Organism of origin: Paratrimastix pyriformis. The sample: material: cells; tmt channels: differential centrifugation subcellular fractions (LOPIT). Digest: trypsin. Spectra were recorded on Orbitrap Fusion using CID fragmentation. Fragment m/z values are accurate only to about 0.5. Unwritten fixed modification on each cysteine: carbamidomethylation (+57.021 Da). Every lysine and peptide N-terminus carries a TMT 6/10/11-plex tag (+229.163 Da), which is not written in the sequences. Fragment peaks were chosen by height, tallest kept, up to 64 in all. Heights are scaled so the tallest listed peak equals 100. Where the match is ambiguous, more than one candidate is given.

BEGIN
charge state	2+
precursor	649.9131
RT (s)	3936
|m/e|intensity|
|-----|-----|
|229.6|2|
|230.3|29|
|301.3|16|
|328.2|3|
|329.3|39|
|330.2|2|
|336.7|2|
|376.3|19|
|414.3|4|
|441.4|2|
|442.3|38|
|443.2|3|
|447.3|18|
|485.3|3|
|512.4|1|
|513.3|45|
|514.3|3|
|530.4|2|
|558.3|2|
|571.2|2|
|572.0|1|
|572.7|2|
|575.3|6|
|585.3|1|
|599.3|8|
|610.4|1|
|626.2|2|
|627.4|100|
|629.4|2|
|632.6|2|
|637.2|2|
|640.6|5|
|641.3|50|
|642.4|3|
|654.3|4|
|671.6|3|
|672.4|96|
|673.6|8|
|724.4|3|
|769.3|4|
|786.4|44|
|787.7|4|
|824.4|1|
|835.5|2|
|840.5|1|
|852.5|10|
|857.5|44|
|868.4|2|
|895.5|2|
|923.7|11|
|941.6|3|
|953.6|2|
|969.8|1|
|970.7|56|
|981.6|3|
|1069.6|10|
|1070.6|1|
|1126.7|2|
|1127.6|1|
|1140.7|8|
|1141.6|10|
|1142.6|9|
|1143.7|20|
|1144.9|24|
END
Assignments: 376.3 is y1 | 447.3 is y2 | 575.3 is y3 | 672.4 is y4 | 786.4 is y5 | 857.5 is y6 | 970.7 is y7 | 329.3 is b1 | 442.3 is b2 | 513.3 is b3 | 627.4 is b4 | 724.4 is b5 | 852.5 is b6 | 923.7 is b7 | 654.3 is y4-H2O | 301.3 is a1 | 414.3 is a2 | 485.3 is a3 | 599.3 is a4 | 641.3 is p-H2O++ | 443.2 is b2 M+1 | 514.3 is b3 M+1
Candidate: VLANPQAK
Assignment confidence: secure, 99%
Runners-up: none
Modified residues: only the fixed ones
Theoretical neutral mass: 1297.8124 Da
Error: -0.6 ppm
Share of listed intensity explained: 76%
Species: Paratrimastix pyriformis
Observed mass: 1297.812 Da